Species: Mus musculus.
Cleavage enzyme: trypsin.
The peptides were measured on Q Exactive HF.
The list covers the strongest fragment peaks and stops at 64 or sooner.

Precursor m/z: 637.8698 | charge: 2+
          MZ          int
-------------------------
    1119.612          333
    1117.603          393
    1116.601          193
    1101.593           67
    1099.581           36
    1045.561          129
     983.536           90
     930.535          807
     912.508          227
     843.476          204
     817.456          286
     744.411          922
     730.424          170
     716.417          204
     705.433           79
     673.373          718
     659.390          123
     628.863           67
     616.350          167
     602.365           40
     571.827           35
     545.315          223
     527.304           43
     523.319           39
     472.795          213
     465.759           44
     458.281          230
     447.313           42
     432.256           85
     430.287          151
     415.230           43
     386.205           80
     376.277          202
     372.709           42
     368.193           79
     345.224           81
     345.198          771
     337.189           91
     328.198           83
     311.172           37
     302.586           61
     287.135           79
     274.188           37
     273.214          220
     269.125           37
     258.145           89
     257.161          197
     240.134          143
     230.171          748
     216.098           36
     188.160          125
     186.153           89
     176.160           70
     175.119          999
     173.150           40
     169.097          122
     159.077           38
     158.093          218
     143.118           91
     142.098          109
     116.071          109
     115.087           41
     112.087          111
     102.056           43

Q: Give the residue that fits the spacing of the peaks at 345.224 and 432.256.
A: They sit 87.032 apart, and that matches serine (S) (residue mass 87.032).

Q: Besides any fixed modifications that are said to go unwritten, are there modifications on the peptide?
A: Yes, list a TMT 6/10/11-plex tag on the N-terminus.

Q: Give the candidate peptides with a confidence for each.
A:
* (tmt)-DLSAGAVSAVR (prob. 99%)

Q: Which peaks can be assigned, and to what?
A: y1 at 175.119 | y2 at 274.188 | y3 at 345.224 | y4 at 432.256 | y6 at 602.365 | y7 at 659.390 | y8 at 730.424 | y9 at 817.456 | y10 at 930.535 | b1 at 345.198 | b2 at 458.281 | b3 at 545.315 | b4 at 616.350 | b5 at 673.373 | b6 at 744.411 | b7 at 843.476 | y1-NH3 at 158.093 | y2-NH3 at 257.161 | y3-NH3 at 328.198 | y4-NH3 at 415.230 | b3-H2O at 527.304 | b8-H2O at 912.508 | b9-H2O at 983.536 | a2 at 430.287 | a6 at 716.417 | p-H2O 2+ at 628.863 | int. SA at 159.077 | int. SAG at 216.098 | int. AVS-H2O at 240.134 | int. AVS at 258.145 | int. SAGA at 287.135 | imm. R-NH3 at 112.087 | intact tag at 230.171

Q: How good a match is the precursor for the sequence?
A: By calculation the m/z is 637.8669, which means an error of +4.5 ppm.

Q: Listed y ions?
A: y1, y2, y3, y4, y6, y7, y8, y9 and y10.

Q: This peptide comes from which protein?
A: Isoaspartyl peptidase/L-asparaginase (Asrgl1, Q8C0M9), residues 103 to 113.